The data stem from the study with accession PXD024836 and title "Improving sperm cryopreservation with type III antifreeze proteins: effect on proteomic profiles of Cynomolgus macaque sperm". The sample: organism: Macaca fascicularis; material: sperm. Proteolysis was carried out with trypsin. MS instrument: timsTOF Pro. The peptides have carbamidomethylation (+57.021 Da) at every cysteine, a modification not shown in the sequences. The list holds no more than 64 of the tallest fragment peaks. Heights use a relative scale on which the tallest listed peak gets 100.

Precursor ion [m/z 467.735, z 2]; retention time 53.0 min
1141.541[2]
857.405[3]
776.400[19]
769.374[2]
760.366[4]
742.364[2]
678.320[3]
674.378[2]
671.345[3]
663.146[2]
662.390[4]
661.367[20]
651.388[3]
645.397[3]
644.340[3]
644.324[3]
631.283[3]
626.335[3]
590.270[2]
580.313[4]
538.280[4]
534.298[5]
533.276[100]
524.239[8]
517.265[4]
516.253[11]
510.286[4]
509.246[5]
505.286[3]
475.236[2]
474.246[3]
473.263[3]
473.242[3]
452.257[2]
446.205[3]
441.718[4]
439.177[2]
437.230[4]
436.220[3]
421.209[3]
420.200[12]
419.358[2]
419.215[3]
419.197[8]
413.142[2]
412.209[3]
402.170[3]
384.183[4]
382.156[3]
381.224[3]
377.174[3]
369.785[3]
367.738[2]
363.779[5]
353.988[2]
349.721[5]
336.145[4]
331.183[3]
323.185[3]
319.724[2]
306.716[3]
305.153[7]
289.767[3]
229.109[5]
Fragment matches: {"533.276": "y4", "661.367": "y5", "776.400": "y6", "760.366": "b7", "419.197": "y3-NH3", "516.253": "y4-NH3", "644.340": "y5-NH3", "384.183": "b4-H2O", "742.364": "b7-H2O"}
Proposed peptide: SADKPNFR [high, 95%]
Elemental formula: C40H63N13O13
Calculated monoisotopic mass: 933.4668 Da
Intensity explained: 48%
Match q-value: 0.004
Measured neutral mass: 933.455 Da